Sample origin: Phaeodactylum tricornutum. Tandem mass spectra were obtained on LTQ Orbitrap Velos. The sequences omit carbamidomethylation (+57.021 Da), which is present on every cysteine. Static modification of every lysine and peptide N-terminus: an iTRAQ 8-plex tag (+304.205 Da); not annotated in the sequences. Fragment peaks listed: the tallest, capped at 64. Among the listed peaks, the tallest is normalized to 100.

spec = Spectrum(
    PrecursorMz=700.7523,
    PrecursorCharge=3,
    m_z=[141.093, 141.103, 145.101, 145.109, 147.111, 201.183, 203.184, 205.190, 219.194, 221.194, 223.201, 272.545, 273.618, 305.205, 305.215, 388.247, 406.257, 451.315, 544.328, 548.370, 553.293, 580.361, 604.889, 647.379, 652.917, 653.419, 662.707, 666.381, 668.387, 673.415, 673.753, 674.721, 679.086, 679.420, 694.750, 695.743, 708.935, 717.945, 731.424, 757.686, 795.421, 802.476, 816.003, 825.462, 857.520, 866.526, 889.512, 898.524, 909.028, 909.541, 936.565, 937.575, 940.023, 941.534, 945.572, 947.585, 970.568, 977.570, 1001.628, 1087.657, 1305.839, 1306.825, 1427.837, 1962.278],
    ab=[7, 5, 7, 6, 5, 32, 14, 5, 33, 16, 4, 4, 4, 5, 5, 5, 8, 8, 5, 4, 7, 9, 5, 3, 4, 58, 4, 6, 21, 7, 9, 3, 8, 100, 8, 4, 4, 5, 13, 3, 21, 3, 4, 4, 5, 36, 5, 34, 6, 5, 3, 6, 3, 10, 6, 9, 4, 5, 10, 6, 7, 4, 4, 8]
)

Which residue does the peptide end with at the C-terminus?
Lysine, K.

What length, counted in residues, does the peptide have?
A total of 10 residues.

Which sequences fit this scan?
TM[Oxidation]IEPPKVEK [99%]

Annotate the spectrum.
y3: 679.420
y6^2: 653.419
b4: 795.421
b4-CH4SO: 731.424
y2: 580.361
b1: 406.257
y1: 451.315
precursor-H2O^3: 694.750
y6: 1305.839
b2: 553.293
b3: 666.381
cleaved tag: 305.215
y5^2: 604.889
y7^2: 717.945
b9^2: 825.462
y6 iso1: 1306.825
y7-H2O^2: 708.935

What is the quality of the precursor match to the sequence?
The calculated value is m/z 700.7549, and the resulting error is -3.7 ppm.